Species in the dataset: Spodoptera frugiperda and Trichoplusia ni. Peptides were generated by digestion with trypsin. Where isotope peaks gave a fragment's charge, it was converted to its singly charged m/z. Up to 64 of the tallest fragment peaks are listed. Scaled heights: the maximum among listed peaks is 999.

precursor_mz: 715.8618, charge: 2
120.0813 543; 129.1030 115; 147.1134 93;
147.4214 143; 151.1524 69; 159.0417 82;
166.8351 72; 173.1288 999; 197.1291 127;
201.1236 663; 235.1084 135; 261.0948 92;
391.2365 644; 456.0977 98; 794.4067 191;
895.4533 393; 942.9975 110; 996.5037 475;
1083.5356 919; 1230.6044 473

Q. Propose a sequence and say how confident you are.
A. SLFSTTSNTTPFK (almost certain, 99%)

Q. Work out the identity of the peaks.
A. 120.08 Imm-F, 129.10 y1-H2O, 147.11 y1, 173.13 a2, 201.12 b2, 235.11 internal-FS, 391.24 y3, 794.41 y7, 895.45 y8, 996.50 y9, 1083.54 y10, 1230.60 y11

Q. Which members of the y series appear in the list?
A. y1, y3, y7, y8, y9, y10 and y11.

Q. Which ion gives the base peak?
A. The signal at m/z 173.1288 is annotated a2: the first 2 residues (SL), charge 1+, minus CO.

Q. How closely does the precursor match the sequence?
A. Against the calculated m/z of 715.8617, the error is +0.1 ppm.

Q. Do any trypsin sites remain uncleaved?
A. No missed sites.